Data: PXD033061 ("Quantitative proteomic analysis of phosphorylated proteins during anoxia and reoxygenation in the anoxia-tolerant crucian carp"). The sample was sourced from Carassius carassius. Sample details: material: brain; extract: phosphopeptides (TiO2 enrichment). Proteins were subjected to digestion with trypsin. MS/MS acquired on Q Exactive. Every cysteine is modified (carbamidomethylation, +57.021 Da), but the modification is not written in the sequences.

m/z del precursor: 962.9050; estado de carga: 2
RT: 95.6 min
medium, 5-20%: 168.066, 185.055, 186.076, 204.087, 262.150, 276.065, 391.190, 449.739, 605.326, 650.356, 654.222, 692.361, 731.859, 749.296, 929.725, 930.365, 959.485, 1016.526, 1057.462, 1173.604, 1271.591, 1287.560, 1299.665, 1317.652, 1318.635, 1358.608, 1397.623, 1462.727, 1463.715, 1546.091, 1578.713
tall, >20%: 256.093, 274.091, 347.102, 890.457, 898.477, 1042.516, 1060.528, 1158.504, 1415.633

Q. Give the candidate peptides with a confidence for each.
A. DCAYGSITS(+79.97)PTSTLESR (99%)

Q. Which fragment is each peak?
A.
262.15	y2
276.07	b2
347.10	b3
391.19	y3
605.33	y5
654.22	b6
692.36	y6
749.30	b7-H2O
890.46	y8
959.49	y9-H3PO4
1057.46	y9
1060.53	y10-H3PO4
1158.50	y10
1173.60	y11-H3PO4
1271.59	y11
1317.65	y13-H3PO4
1358.61	y12
1397.62	y13-H2O
1415.63	y13
1578.71	y14

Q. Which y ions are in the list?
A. y2, y3, y5, y6, y8, y9, y10, y11, y12, y13 and y14.

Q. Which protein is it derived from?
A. Protein TANC2-like isoform X1 (LOC113046694, A0A6P6JUH8, Carassius auratus), residues 239 to 255; number of other genes with the same peptide: 1.